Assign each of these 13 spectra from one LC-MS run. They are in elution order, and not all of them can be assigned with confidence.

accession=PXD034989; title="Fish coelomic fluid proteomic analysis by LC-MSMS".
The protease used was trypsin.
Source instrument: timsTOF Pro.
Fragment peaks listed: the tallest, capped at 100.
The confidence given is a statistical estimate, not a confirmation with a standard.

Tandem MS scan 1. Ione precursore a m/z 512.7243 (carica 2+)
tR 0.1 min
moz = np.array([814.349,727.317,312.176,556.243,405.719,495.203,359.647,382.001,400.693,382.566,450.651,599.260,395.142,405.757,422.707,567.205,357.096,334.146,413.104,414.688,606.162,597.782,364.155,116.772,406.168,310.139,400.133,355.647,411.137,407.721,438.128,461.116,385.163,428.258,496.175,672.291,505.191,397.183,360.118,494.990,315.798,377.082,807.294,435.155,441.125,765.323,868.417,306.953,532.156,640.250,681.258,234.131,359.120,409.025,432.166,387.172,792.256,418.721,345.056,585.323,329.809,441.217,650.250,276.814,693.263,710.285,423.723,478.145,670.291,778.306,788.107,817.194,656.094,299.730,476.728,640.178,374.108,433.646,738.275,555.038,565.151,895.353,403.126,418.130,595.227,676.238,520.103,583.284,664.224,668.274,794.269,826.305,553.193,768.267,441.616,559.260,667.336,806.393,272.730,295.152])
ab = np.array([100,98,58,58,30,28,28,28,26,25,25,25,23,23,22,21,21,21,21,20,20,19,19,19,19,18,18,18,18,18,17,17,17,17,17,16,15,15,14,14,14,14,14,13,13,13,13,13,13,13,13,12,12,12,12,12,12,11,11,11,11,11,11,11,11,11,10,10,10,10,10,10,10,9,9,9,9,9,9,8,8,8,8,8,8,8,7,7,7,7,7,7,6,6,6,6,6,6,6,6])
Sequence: (pyro)-QVSGNDEHR (confidence 0.90)
Cleavages seen: 6 of 8
Fragment annotation:
y2 312.176
y3 441.217
y4 556.243
y5 670.291
y6 727.317
y6^2 364.155
y7 814.349
y2-17 295.152
y6-17 710.285
y6-17^2 355.647
b6-17 567.205
int. NDE 359.120
int. NDEH 496.175

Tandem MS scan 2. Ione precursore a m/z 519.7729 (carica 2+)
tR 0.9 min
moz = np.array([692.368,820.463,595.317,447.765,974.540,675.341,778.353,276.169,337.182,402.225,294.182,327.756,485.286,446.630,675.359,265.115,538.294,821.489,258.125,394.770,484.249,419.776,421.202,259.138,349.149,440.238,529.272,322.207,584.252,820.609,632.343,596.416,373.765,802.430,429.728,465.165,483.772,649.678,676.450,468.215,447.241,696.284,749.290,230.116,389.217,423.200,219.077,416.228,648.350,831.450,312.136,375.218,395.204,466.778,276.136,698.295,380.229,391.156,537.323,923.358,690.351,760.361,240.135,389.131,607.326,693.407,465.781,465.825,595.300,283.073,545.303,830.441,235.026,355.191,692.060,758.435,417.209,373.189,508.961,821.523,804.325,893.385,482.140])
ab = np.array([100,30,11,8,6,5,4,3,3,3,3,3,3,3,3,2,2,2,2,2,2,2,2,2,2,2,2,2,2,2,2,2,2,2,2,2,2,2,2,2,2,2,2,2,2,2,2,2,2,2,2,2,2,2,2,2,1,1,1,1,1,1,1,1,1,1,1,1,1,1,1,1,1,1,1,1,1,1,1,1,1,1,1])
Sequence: AM(ox)KPGVYTR (confidence 0.95)
Cleavages seen: 5 of 8
Fragment annotation:
y4 538.294
y5 595.317
y6 692.368
y7 820.463
y8^2 484.249
b2 219.077
y2-17 259.138
y6-17 675.341
y7-17^2 402.225
b4-64 380.229
b7-18^2 373.189
int. YT 265.115
int. M(ox)K 276.136
int. PGVY 417.209
int. GVYT 421.202

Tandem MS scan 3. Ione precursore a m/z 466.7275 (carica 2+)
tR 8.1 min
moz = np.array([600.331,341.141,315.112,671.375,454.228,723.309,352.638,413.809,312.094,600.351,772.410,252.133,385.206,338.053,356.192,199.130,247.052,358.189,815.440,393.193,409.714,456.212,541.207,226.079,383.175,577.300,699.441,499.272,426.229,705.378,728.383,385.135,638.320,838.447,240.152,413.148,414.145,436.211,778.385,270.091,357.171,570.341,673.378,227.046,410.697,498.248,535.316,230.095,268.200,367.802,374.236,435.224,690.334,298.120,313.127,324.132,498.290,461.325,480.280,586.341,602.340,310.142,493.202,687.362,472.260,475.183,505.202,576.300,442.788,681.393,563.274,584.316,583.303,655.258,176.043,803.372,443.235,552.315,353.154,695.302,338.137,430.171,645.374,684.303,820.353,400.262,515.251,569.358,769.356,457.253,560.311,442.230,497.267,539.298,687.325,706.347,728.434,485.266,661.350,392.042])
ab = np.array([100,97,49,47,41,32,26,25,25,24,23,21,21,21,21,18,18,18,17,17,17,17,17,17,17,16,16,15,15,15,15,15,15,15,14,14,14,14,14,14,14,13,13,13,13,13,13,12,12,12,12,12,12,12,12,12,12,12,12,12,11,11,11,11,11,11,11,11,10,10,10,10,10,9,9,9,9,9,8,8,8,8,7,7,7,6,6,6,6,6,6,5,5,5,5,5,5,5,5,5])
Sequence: C(cam)TAPENLK (confidence 0.80)
Fragment annotation:
y3 374.236
y5 600.331
y6 671.375
y7 772.410
b4 430.171
y4-18 485.266
y5-17 583.303
b3-18 315.112
b5-18 541.207
b6-18 655.258

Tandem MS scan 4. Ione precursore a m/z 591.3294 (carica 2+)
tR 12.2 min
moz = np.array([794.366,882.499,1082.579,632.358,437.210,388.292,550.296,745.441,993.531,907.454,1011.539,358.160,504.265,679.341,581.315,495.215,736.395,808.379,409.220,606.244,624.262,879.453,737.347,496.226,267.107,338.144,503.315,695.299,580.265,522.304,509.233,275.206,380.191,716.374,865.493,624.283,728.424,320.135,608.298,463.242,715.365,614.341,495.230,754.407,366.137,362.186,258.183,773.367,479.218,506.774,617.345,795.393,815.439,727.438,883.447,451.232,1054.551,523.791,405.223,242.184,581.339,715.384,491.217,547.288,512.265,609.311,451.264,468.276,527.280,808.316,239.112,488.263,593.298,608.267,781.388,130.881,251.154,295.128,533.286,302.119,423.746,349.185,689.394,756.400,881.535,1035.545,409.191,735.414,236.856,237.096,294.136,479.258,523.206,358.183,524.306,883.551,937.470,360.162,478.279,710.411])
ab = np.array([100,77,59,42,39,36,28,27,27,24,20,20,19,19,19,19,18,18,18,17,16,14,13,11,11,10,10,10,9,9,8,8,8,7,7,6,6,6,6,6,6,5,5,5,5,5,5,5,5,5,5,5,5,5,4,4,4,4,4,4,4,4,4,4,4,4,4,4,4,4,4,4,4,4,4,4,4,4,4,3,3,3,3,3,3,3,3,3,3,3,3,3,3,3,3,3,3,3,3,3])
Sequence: AVHEIEDKLK (confidence 0.50); else AVEHIEDKLK (confidence 0.15)
Fragment annotation for the leading candidate:
y3 388.292
y4 503.315
y5 632.358
y6 745.441
y8 1011.539
b4 437.210
b5 550.296
b6 679.341
b7 794.366
b9 1035.545
y2-18 242.184
y5-18 614.341
y6-18 727.438
y6-17 728.424
y8-18 993.531
y9-17^2 547.288
a4 409.220
a5 522.304
int. IED 358.160
int. HEI 380.191
int. VHEI 479.258
int. HEIE 509.233

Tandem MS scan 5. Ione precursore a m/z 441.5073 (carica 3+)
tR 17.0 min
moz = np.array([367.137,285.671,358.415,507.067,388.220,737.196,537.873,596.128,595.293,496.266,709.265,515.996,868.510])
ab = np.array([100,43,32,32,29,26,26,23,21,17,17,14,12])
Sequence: no reliable match

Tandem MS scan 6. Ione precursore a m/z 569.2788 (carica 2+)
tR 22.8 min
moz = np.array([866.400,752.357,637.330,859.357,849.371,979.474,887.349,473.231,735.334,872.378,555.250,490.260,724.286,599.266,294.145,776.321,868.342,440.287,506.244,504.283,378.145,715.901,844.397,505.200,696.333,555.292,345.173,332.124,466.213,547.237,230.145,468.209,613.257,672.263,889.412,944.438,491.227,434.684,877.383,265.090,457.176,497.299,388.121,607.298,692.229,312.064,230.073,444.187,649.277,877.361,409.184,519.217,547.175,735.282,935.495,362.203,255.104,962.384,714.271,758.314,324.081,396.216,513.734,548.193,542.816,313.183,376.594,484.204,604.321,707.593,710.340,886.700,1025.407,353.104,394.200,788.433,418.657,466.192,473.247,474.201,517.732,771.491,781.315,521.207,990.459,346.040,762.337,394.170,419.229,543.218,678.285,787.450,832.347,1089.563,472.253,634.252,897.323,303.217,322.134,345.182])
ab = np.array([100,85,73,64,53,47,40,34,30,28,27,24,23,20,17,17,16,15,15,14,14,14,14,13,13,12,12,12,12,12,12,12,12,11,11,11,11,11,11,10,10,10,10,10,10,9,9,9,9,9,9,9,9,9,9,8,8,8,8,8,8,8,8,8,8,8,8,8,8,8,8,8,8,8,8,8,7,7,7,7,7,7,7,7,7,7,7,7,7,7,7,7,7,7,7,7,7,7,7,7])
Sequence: SALNDFQQSK (confidence 0.99)
Cleavages seen: 5 of 9
Fragment annotation:
y3 362.203
y4 490.260
y5 637.330
y6 752.357
y7 866.400
y3-17 345.173
y4-18 472.253
y4-17 473.231
y6-17 735.334
y7-17 849.371
b5-17 484.204
int. FQQS 491.227
int. NDFQ 505.200
int. DFQQ 519.217

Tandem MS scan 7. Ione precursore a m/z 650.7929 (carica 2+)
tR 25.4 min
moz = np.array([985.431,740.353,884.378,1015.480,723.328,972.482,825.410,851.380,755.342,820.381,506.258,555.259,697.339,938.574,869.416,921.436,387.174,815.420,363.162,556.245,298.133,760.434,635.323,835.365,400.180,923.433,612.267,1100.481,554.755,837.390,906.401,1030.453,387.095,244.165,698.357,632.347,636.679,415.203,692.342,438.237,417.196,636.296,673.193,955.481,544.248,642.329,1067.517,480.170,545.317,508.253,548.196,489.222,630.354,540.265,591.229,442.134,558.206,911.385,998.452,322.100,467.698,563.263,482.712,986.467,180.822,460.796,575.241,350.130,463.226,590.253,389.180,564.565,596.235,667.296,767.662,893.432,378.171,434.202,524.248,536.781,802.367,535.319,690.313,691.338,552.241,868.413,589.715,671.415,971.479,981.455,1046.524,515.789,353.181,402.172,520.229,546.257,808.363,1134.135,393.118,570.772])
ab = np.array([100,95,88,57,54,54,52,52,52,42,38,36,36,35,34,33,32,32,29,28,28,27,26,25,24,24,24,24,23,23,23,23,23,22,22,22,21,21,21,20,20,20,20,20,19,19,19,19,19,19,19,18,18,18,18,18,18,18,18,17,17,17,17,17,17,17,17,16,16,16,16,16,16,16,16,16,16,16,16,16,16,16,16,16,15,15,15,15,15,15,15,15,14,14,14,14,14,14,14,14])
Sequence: SDITYSVAC(cam)ER (confidence 0.30)
Fragment annotation:
y7 884.378
y8 985.431
b4 417.196
b6 667.296
b8 837.390
b3-18 298.133

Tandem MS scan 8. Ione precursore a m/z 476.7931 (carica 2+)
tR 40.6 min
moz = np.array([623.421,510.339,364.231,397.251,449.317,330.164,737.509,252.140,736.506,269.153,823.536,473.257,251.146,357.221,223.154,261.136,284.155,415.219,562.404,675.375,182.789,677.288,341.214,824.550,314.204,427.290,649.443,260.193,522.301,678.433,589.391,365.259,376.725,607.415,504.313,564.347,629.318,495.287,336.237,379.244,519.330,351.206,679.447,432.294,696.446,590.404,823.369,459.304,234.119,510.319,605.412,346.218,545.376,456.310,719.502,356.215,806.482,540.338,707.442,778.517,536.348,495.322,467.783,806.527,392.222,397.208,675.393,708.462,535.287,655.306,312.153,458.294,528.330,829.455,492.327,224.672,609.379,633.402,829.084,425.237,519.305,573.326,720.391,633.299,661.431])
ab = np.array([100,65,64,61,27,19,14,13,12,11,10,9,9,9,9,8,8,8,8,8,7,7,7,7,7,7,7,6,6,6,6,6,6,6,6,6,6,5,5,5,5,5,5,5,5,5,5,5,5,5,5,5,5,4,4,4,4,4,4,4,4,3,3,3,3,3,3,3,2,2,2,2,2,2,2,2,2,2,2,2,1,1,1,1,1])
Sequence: ESLLIHLK (confidence 0.99)
Cleavages seen: 7 of 7
Fragment annotation:
y2 260.193
y3 397.251
y4 510.339
y5 623.421
y6 736.506
y7 823.536
b3 330.164
b7 806.482
y3-18 379.244
y4-18 492.327
b3-18 312.153
b4-18 425.237
b6-18 675.375
precursor-18^2 467.783
int. SLL 314.204
int. LIH 364.231
int. SLLI 427.290

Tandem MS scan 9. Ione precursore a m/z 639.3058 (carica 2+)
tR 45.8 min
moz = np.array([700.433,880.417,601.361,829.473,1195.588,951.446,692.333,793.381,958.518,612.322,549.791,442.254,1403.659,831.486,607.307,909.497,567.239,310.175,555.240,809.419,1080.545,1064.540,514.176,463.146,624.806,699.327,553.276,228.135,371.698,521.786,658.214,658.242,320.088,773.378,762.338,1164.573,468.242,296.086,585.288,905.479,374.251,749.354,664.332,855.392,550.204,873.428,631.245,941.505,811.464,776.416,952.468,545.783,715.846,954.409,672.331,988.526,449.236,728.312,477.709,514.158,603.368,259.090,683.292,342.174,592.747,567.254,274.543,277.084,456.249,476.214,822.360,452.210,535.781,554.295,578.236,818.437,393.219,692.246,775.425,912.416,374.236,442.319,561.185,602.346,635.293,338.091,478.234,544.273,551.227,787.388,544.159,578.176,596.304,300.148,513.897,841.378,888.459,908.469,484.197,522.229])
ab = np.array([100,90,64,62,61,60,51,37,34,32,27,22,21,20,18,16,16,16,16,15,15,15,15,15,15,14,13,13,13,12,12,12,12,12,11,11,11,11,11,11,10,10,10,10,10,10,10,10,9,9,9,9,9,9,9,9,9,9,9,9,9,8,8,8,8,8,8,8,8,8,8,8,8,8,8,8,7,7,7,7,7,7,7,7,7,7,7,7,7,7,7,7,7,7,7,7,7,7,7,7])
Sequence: DM(ox)GEEEAVLLR (confidence 0.30)
Fragment annotation:
y6 700.433
y7 829.473
y8 958.518
b3 320.088
b5 578.176
y7-18 811.464
y8-17 941.505
b5-64 514.176
precursor-64^2 607.307

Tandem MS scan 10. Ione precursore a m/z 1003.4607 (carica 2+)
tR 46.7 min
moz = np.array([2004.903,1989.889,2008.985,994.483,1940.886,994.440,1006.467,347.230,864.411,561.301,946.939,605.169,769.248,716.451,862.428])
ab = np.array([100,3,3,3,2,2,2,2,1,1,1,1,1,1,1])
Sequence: ADDIPQGSNSC(cam)SLQWVTK (confidence 0.45)
Fragment annotation:
y3 347.230

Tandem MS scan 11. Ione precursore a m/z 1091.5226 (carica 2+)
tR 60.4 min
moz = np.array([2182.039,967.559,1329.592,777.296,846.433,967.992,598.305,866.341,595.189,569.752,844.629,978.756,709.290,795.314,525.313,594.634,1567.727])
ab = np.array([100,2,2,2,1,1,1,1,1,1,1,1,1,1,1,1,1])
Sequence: TLTLSPM(ox)EKLWAEEM(ox)NEK (confidence 0.55)
Fragment annotation:
y6 795.314
y7 866.341
y6-18 777.296
precursor 2182.039

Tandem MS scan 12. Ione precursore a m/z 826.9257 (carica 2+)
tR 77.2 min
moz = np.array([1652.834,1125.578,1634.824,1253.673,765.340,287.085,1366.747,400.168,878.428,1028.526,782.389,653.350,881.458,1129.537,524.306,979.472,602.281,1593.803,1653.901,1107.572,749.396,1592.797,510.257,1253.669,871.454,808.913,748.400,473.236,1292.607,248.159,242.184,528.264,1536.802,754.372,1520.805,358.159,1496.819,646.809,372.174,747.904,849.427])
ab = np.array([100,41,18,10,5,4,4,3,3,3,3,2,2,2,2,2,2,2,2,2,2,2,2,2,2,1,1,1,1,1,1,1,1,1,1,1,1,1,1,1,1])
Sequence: KIYTDWANHYLTK (confidence 0.35)
Fragment annotation:
y2 248.159
y4 524.306
b2 242.184
b7 878.428
b9 1129.537
b10 1292.607
b10^2 646.809
y12-17^2 754.372
precursor 1652.834

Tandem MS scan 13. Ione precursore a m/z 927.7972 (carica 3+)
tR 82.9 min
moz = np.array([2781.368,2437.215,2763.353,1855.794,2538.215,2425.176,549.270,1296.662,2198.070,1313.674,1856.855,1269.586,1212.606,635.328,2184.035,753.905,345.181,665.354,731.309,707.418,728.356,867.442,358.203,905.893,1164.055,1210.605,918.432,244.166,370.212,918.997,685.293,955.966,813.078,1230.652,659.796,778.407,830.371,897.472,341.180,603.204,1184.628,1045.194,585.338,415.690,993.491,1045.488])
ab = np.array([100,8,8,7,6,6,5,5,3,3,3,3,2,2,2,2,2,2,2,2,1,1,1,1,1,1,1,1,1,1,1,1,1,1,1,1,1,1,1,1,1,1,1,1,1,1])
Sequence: KTDPC(cam)EVVLGITLEETEC(cam)HIVNPK (confidence 0.90)
Cleavages seen: 11 of 23
Fragment annotation:
y2 244.166
y3 358.203
y6 707.418
y7 867.442
y9^2 549.270
y21 2437.215
y21^3 813.078
b3 345.181
b6 731.309
b7 830.371
b7^2 415.690
b11 1212.606
b12 1313.674
b14^2 778.407
b22 2538.215
y3-17 341.180
y21-17^2 1210.605
b12-17 1296.662
a11 1184.628
precursor 2781.368